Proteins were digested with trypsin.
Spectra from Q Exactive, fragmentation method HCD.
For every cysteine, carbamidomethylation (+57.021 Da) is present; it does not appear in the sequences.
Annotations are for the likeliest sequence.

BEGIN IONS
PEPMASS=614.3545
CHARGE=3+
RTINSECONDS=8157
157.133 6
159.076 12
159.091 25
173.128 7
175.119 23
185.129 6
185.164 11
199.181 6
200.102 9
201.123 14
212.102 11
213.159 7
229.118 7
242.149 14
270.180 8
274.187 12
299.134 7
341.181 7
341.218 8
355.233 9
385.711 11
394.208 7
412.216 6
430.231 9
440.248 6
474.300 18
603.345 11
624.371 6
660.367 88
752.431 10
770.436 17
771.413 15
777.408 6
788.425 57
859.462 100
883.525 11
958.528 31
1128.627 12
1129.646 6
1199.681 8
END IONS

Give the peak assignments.
157.13,internal LA-28
159.08,b2
173.13,internal SL-28
175.12,y1
185.13,internal LA
185.16,internal LV-28
200.10,internal AQ
201.12,internal SL
212.10,b3-18
213.16,internal LV
242.15,internal LAG
270.18,internal GLV
274.19,y2
299.13,b4-18
341.22,internal VLAG
355.23,internal LAGL
385.71,y7-18^2+
412.22,b5-18
430.23,b5
474.30,y4
603.35,y5
624.37,b7-18
660.37,y6
752.43,b9-18
770.44,b9
788.43,y7
859.46,y8
883.53,b10
958.53,y9
1128.63,y11
1199.68,y12

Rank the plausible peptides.
ASASLVLAGLVAQGETVVR
Match confidence: firm
Runners-up: -